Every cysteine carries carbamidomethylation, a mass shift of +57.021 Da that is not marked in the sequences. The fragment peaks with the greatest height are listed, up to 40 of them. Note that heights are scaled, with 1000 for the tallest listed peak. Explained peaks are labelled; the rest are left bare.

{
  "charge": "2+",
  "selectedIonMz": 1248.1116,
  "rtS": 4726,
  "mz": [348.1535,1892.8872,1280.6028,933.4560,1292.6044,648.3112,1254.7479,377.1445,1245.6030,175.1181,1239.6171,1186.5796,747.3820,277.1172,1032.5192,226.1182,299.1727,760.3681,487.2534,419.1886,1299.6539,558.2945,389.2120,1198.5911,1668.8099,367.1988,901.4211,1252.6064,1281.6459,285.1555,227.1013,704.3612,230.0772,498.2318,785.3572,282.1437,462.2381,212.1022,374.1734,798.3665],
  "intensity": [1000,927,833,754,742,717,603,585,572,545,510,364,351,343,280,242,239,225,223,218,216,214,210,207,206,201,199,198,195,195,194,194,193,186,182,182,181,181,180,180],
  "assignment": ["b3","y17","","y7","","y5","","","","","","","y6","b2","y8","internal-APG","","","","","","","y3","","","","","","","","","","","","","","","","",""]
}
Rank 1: FEALAAPGATFGSGWVWVCVNQK
Confidence in the match: 90%
Also possible: nothing close
Mods: only the fixed ones | Chemical formula: C116H167N29O31S | Mass error: -0.7 ppm | Matched intensity: 34% | Backbone bonds with an ion: 8 of 22 | Stretches of unproven order: F1-E2, L4-A6, P7-W15, C19-V20, N21-K23

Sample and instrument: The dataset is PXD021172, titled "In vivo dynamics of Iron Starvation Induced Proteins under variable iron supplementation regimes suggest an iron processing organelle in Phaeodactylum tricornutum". The specimen is from Phaeodactylum tricornutum. The sample: material: cells. Cleaved with trypsin. The spectra were recorded on Q Exactive Plus.